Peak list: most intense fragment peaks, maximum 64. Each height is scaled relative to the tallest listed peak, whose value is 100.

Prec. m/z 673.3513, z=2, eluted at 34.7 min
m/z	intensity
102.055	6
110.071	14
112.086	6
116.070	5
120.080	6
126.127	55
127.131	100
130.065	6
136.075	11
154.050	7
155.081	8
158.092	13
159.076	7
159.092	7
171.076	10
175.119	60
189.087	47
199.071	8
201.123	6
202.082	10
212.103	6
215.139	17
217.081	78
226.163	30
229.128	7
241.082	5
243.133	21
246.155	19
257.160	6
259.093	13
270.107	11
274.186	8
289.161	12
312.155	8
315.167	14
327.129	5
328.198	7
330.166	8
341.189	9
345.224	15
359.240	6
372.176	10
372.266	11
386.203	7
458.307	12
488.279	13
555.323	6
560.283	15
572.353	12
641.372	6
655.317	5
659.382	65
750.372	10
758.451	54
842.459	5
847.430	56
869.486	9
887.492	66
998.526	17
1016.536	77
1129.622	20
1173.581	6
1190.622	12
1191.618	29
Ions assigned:
175.119 y1
274.186 y2
345.224 y3
458.307 y4
572.353 y5
659.382 y6
758.451 y7
887.492 y8
1016.536 y9
1129.622 y10
217.081 b2
330.166 b3
158.092 y1-NH3
257.160 y2-NH3
328.198 y3-NH3
555.323 y5-NH3
641.372 y6-H2O
869.486 y8-H2O
998.526 y9-H2O
199.071 b2-H2O
312.155 b3-H2O
189.087 a2
202.082 internal SN
215.139 internal EI-CO
241.082 internal EE-H2O
243.133 internal EI
259.093 internal EE
315.167 internal SNL
372.176 internal EIE
386.203 internal SNLA
102.055 imm(E)
112.086 imm(R-NH3)
Candidates, best first:
  SEIEEVSNLAVR: 99%
Mods: none | Explained intensity: 58% | Bonds covered: 10 of 11 | Source protein: Alanine--tRNA ligase (alaS, A0AA45L517) | Protein positions: 617-628 | Organism: Actinosynnema pretiosum | Measured neutral mass: 1344.688 Da

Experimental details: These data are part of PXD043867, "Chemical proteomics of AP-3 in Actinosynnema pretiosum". The specimen is from Actinosynnema pretiosum. Experimental condition: strain: ATCC 31280; material: mycelium cell lysate; genotype: wild type; extract: photoaffinity probe pull-down, streptavidin enrichment; tmt mix: dead-YNE control probe (126) and QG-YNE AP-3 probe (127). Digestion was done with trypsin. Peptides were fragmented with HCD and the spectra were recorded on Orbitrap Fusion Lumos.